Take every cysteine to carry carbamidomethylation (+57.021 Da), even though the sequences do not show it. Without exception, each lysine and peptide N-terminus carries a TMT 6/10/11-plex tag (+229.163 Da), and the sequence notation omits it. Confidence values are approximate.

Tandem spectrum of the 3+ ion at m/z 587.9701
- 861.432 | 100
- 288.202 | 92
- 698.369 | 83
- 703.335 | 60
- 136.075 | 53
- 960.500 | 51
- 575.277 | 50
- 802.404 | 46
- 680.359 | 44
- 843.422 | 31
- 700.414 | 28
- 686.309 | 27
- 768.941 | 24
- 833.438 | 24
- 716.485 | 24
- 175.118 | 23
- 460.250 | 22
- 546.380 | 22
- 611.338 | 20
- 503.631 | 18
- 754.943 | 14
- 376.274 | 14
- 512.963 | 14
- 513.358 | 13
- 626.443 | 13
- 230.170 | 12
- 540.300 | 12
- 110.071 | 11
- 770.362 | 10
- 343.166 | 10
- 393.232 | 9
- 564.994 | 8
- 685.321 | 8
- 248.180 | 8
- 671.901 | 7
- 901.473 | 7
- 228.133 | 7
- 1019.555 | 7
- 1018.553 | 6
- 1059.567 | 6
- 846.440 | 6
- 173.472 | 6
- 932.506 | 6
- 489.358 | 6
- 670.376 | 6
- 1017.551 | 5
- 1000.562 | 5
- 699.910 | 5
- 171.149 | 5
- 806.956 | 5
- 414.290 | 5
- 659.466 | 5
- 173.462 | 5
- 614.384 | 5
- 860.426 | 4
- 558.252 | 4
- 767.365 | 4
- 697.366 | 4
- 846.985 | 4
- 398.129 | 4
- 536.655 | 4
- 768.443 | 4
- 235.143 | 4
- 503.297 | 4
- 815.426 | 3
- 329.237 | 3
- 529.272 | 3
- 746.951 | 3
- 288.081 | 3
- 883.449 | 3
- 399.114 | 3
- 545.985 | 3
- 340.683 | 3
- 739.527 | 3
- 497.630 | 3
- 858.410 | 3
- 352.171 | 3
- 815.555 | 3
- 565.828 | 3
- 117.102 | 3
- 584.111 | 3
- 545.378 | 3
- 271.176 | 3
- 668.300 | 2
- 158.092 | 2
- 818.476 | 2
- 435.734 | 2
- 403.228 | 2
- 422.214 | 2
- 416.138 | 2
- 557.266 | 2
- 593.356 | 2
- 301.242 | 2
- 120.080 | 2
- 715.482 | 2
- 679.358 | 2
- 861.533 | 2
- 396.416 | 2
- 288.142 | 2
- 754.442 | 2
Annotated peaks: y1 (175.118); y2 (288.202); y3 (403.228); y4 (460.250); y5 (575.277); y5²⁺ (288.142); y6 (703.335); y6²⁺ (352.171); y7 (802.404); y8 (901.473); b1 (393.232); b2 (540.300); b3 (611.338); b4 (698.369); b5 (861.432); b6 (960.500); b7 (1059.567); y1-NH3 (158.092); y2-NH3 (271.176); y5-H2O (557.266); y5-NH3 (558.252); y6-H2O (685.321); y6-NH3 (686.309); y6-H2O²⁺ (343.166); b4-H2O (680.359); b5-H2O (843.422); a4 (670.376); a5 (833.438); a6 (932.506); internal VQ (228.133); internal N(deam)GD (288.081); internal QN(deam)GD (416.138); F immonium (120.080); Y immonium (136.075); whole tag (230.170)
Rank 1: YFASYVVQN(deam)GDIR, 99%
Error: -2.9 ppm
Cleavages seen: 12 of 12
From protein: 4-hydroxyphenylpyruvate dioxygenase (CTHT_0002700, G0RZE7)
Position in protein: 60-72
Species: Chaetomium thermophilum

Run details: Sampled organism(s): Thermochaetoides thermophila. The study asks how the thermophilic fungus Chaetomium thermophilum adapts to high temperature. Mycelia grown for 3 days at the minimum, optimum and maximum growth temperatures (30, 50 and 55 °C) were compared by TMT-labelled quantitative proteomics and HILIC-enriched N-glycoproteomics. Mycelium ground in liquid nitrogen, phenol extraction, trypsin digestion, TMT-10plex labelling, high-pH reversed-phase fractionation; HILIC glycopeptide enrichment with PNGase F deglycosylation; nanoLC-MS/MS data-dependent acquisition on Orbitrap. Conditions of this sample: strain: CGMCC 3.17990; material: mycelium; medium: CCM medium; time: 3 days growth; temperature: 30, 50 and 55 °C mixed in one TMT set; fraction: 3. The proteins were cleaved with trypsin. The instrument was Q Exactive Plus, and the fragmentation method was HCD.